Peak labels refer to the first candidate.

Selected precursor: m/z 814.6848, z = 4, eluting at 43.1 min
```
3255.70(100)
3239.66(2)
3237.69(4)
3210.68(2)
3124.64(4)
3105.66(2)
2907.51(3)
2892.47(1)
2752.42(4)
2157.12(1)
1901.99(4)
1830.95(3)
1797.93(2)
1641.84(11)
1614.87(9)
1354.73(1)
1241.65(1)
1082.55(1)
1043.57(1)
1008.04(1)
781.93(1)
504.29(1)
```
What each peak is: 504.29 -> y4 | 1008.04 -> y18²⁺ | 1082.55 -> b11-NH3 | 1241.65 -> b13 | 1354.73 -> b14 | 1614.87 -> y14 | 1641.84 -> b17 | 1797.93 -> b19 | 1830.95 -> y16 | 1901.99 -> y17 | 2157.12 -> y20 | 2752.42 -> b27 | 3255.70 -> p
Matches:
* SGGIRRVAGMNAALATDVGIVRTQNQDRVVM | fairly confident, 90%
Mods: none; Monoisotopic mass: 3254.7088 Da; Explained intensity: 88%; Protein's organism: Pseudomonas aeruginosa; Observed mass: 3254.710 Da; Residues whose order the peaks leave open: S1-N11, T16-D17, V18-G19, I20-D27, R28-M31

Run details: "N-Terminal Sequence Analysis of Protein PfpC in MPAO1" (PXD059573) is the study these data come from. Source species: Pseudomonas aeruginosa PAO1. A Coomassie-stained gel band of the protein PfpC from Pseudomonas aeruginosa MPAO1 was digested in-gel and analysed by LC-MS/MS. The aim was to map its N-terminal sequence and detect its degradation. Experimental condition: strain: MPAO1; extract: in-gel protease digest. The protease used was chymotrypsin. Recorded on Q Exactive HF.